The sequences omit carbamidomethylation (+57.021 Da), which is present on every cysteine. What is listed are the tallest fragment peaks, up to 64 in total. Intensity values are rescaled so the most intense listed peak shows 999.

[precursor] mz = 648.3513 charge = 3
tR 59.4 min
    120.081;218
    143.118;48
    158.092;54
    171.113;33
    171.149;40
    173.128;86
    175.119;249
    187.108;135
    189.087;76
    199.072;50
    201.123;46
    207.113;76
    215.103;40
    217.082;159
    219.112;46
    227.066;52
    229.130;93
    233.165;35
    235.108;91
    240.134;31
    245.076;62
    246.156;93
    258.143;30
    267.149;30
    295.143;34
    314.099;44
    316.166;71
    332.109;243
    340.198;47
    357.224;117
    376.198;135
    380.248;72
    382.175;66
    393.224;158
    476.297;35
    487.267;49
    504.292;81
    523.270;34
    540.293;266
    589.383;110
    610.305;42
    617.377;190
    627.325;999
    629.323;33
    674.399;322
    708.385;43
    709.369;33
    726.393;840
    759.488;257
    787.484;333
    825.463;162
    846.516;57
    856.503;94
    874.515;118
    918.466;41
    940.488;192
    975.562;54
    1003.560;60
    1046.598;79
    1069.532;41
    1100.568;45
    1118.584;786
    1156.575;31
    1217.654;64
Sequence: SLRFIGLSEDVVSFFAR [99%]
Modified residues: none
Cleavages seen: 15 of 16
Order not shown by the fragments: S1-L2
Peak labels: y5 627.325 | y6 726.393 | b10 1118.584 | b7 787.484 | b6 674.399 | y4 540.293 | a7 759.488 | y1 175.119 | internal SED 332.109 | F immonium 120.081 | y8 940.488 | b5 617.377 | y7 825.463 | internal SE 217.082 | y3 393.224 | y3-17 376.198 | internal VS 187.108 | b8 874.515 | b3 357.224 | a5 589.383 | b8-18 856.503 | y2 246.156 | y2-17 229.130 | internal SF 235.108 | a2 173.128 | b4 504.292 | internal SE-28 189.087 | internal SF-28 207.113 | internal SFF 382.175 | b11 1217.654 | internal ED 245.076 | b9 1003.560 | a8 846.516 | a9 975.562 | y1-17 158.092 | internal ED-18 227.066 | internal SE-18 199.072 | b4-17 487.267 | internal IG-28 143.118 | b3-17 340.198 | internal FA 219.112 | b2 201.123 | b10-18 1100.568 | internal SED-18 314.099 | y6-18 708.385 | y5-17 610.305 | y9 1069.532 | internal DV 215.103 | a4 476.297 | internal FF 295.143 | y4-17 523.270 | y6-17 709.369 | internal IG 171.113 | internal GLS-18 240.134 | internal FF-28 267.149 | internal GLS 258.143

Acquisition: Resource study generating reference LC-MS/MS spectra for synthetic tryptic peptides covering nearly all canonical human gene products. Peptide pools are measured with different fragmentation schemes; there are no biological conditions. Conditions of this sample: run type: standard. Fragmentation = HCD. Source: synthetic peptides.